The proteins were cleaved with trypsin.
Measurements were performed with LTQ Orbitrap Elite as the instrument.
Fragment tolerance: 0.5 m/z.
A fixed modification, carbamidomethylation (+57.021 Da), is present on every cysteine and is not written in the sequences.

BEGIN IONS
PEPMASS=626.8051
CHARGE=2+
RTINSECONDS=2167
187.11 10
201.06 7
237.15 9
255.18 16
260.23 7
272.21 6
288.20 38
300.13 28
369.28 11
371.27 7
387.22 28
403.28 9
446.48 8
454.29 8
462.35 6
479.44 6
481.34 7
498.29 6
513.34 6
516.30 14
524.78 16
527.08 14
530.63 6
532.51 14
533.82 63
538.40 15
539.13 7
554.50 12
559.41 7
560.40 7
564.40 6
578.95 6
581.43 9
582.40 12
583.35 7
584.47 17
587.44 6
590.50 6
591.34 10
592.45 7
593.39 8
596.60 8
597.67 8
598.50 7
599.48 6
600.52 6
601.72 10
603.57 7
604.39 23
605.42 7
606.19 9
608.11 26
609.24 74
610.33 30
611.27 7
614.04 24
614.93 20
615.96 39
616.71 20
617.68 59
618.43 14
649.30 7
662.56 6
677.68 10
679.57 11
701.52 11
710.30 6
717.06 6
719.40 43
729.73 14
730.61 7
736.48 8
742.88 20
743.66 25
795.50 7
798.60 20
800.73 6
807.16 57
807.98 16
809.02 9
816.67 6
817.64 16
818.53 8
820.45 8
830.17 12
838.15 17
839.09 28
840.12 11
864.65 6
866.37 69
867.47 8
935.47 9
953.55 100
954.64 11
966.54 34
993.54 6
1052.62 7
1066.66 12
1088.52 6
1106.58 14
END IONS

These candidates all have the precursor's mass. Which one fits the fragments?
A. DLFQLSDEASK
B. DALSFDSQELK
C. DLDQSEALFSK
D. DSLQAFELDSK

B
Tally of matched b and y ions: 2 for A, 15 for B, 2 for C and 6 for D.

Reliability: 99%
What each peak is:
mz,ion
260.23,y2
604.39,y5
719.40,y6
866.37,y7
953.55,y8
1066.66,y9
533.82,y9 2+
187.11,b2
300.13,b3
387.22,b4
649.30,b6
736.48,b7
993.54,b9
1106.58,b10
371.27,y3-H2O
935.47,y8-H2O
369.28,b4-H2O
516.30,b5-H2O
1088.52,b10-H2O
272.21,a3
617.68,precursor-H2O 2+
605.42,y5 isotope
867.47,y7 isotope
954.64,y8 isotope